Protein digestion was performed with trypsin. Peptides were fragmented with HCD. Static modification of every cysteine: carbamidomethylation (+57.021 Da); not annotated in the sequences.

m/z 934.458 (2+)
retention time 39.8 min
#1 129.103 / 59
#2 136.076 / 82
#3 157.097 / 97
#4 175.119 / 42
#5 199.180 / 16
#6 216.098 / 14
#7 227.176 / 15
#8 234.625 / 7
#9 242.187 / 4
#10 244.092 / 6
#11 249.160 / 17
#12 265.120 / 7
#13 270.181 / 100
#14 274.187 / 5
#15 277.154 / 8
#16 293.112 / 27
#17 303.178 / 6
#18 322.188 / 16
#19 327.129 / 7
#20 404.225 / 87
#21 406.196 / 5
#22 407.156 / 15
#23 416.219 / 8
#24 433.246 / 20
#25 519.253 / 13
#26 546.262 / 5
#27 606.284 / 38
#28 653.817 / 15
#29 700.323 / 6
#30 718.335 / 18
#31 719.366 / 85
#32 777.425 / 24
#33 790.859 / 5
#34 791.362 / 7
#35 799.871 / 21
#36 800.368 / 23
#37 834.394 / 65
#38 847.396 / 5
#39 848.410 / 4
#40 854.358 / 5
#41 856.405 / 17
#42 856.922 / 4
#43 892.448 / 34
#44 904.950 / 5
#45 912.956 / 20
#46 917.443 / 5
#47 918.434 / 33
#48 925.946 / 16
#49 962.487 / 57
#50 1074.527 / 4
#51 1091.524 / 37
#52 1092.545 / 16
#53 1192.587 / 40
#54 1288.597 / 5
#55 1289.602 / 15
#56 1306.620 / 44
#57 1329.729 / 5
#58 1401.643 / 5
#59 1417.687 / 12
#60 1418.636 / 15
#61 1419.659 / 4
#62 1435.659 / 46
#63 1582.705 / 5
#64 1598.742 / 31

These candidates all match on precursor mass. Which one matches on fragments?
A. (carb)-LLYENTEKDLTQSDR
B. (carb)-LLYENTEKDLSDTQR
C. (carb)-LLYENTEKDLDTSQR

Answer: B

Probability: 0.99
Annotation: {"175.12": "y1", "303.18": "y2", "404.23": "y3", "519.25": "y4", "606.28": "y5", "719.37": "y6", "834.39": "y7", "962.49": "y8", "1091.52": "y9", "546.26": "y9(2+)", "1192.59": "y10", "1306.62": "y11", "653.82": "y11(2+)", "1435.66": "y12", "718.34": "y12(2+)", "1598.74": "y13", "799.87": "y13(2+)", "856.41": "y14(2+)", "157.10": "b1", "270.18": "b2", "433.25": "b3", "847.40": "b14(2+)", "1288.60": "y11-18", "1289.60": "y11-17", "1418.64": "y12-17", "790.86": "y13-18(2+)", "791.36": "y13-17(2+)", "129.10": "a1", "242.19": "a2", "925.95": "parent-17(2+)", "216.10": "internal NT", "244.09": "internal EN", "249.16": "internal LY-28", "265.12": "internal YE-28", "277.15": "internal LY", "293.11": "internal YE", "406.20": "internal LYE", "407.16": "internal YEN", "136.08": "immonium Y", "800.37": "y13(2+) 13C"}